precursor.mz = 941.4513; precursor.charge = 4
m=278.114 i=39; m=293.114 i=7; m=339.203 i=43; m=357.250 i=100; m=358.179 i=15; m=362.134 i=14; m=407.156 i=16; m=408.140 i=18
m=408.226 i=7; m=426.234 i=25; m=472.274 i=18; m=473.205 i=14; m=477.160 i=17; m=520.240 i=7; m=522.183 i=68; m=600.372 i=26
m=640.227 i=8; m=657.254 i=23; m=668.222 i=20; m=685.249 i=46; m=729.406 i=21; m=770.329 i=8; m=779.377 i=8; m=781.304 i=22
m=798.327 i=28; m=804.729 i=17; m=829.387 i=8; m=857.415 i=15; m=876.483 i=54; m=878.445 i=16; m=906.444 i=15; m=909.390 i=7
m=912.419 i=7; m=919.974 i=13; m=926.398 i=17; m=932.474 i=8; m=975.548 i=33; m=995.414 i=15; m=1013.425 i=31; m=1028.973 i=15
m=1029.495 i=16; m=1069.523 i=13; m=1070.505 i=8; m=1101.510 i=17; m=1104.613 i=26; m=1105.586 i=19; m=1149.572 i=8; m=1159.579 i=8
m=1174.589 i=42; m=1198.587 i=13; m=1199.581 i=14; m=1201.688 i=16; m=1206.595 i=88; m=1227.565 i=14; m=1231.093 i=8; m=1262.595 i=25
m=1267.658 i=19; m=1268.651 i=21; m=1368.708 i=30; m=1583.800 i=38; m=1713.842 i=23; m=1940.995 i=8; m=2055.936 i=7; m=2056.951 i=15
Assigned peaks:
- b_2+, 278.114
- YE internal, 293.114
- PLQ internal, 339.203
- y_3+, 357.250
- PLM[Oxidation] internal, 358.179
- b_3+, 407.156
- YED internal, 408.140
- LQSP internal, 426.234
- y_4+, 472.274
- PLM[Oxidation]D internal, 473.205
- DYLQ internal, 520.240
- b_4+, 522.183
- y_5+, 600.372
- a_5+, 657.254
- b_5+, 685.249
- y_6+, 729.406
- b_6+, 798.327
- y_20+++, 804.729
- y_7+, 876.483
- b_7+, 926.398
- y_8+, 975.548
- b_8-H2O+, 995.414
- b_8+, 1013.425
- y_18-CH4SO++, 1069.523
- y_18++, 1101.510
- y_20-CH4SO++, 1174.589
- y_20++, 1206.595
- y_10+, 1267.658
- y_10+ M+1, 1268.651
- y_11+, 1368.708
- y_13+, 1583.800
Rank 1: [Carbamidomethyl]-GYEDYLQSPLQPLM[Oxidation]DNLESQTYEVFEKDPIK
ID confidence: 70%
Not ruled out: none found
Precursor neutral mass: 3761.776 Da

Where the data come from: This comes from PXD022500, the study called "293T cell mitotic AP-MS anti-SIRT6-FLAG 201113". Sample from Homo sapiens. Recorded for this sample: strain: HEK293T; material: cells; treatment: paclitaxel (mitotic arrest); time: mitosis; medium: DMEM with 10% fetal bovine serum; extract: anti-FLAG immunoprecipitation, in-gel digest. The protein sample was treated with trypsin for digestion. Spectra were acquired by HCD fragmentation; the instrument was Q Exactive HF.